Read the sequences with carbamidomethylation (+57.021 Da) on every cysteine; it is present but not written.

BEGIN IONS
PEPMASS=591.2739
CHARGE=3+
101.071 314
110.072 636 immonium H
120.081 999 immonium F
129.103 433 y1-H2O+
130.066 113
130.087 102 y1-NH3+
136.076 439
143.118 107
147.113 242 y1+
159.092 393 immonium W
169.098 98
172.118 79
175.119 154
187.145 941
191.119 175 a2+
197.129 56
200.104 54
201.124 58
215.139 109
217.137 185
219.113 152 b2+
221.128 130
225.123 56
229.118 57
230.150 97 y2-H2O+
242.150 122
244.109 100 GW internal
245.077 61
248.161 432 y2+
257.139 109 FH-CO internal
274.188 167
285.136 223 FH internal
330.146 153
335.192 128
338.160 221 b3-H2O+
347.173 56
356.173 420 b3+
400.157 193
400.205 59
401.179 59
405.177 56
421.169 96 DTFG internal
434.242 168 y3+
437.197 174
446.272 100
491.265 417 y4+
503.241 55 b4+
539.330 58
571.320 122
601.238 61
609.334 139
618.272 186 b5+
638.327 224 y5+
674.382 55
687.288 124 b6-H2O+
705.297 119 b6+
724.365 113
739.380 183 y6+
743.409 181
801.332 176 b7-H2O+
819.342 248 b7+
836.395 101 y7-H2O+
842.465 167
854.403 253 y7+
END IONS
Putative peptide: AFHFDSNVDTFGWTK [confident]
Modified residues: none; Calculated mass: 1770.8002 Da; Precursor error: -0.2 ppm; Observed mass: 1770.800 Da; Order not shown by the fragments: A1-F2

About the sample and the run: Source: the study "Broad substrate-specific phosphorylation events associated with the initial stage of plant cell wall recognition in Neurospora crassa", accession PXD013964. The material is from Neurospora crassa. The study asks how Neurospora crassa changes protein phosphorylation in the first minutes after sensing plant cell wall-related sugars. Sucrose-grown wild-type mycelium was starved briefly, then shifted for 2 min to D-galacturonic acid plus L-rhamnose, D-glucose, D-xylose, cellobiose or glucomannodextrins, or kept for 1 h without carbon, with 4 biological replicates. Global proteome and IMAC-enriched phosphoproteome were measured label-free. Conditions of this sample: strain: FGSC 2489; genotype: wild type; medium: Vogel's salts, pre-grown on 2% sucrose; treatment: cellobiose; dose: 0.5%; time: 2 minute. Proteolysis: trypsin. Measurements were performed with Q Exactive as the instrument.